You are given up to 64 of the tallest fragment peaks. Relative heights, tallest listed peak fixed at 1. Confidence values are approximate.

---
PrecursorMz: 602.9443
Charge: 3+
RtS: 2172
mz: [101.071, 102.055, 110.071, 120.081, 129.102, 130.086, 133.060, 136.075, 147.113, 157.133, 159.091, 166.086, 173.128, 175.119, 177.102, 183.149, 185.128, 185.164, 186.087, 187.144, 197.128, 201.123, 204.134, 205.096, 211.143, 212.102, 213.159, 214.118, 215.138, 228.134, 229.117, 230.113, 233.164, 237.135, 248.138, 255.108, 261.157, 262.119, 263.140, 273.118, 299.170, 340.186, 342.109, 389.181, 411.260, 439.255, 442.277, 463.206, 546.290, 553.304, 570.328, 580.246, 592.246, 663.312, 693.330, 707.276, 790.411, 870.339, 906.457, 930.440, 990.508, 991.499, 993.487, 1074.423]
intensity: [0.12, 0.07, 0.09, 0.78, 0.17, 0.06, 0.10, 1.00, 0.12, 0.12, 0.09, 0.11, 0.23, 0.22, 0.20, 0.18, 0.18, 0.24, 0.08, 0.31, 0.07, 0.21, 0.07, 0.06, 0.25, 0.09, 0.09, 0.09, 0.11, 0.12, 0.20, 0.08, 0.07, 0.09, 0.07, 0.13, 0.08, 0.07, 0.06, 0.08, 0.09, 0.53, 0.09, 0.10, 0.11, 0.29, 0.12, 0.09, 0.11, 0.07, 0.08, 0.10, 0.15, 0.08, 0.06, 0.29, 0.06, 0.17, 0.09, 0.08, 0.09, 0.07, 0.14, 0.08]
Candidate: QLTQVYGFYDEC(+57.02)QR (98%)
Monoisotopic mass: 1805.8043 Da
Error: +3.8 ppm
Share of listed intensity explained: 33%
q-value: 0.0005
Precursor neutral mass: 1805.811 Da
Order taken from the database: Q1-V5, C12-Q13
What each peak is:
| m/z | ion |
|---|---|
| 136.075 | Y immonium |
| 120.081 | F immonium |
| 707.276 | y5 |
| 175.119 | y1 |
| 870.339 | y6 |
| 592.246 | y4 |
| 101.071 | a1 |
| 463.206 | y3 |
| 570.328 | b5 |
| 1074.423 | y8 |
| 102.055 | E immonium |
| 553.304 | b5-NH3 |
| 790.411 | b7 |

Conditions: The sample analysed here came from Arabidopsis thaliana. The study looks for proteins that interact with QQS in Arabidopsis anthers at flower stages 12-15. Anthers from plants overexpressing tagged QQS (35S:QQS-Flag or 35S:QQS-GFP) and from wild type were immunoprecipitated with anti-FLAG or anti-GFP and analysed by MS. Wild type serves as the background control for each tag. Sample conditions: material: anthers; time: flower stage 12-15; genotype: QQS overexpression (35S:QQS-Flag); extract: anti-FLAG immunoprecipitation. Proteolysis was carried out with trypsin. MS2 spectra: HCD, acquired on LTQ.